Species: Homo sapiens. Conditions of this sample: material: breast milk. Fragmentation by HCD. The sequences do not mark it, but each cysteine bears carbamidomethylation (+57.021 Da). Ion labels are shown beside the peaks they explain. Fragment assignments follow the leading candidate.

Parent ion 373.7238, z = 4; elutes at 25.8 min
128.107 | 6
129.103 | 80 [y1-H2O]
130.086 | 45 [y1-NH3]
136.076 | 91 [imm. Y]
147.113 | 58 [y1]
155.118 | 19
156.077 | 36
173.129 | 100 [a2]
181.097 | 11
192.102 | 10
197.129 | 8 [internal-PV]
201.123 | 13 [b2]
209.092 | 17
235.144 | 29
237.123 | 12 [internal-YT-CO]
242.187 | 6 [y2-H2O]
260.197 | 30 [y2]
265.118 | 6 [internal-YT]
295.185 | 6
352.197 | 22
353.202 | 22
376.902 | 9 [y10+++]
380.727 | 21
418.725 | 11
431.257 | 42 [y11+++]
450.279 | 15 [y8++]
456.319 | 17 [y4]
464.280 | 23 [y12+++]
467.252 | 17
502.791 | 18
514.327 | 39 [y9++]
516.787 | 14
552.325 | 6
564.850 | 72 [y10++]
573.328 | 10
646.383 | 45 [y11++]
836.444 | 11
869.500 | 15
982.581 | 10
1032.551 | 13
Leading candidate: TVYTKGRVMPVLK - 0.99
Modifications: none
Chemical formula: C68H118N18O17S
Theoretical neutral mass: 1490.8643 Da
Mass error: +1.2 ppm
Explained intensity: 69%
Bond coverage: 8 of 12
Organism: Homo sapiens
Order taken from the database: G6-M9, P10-V11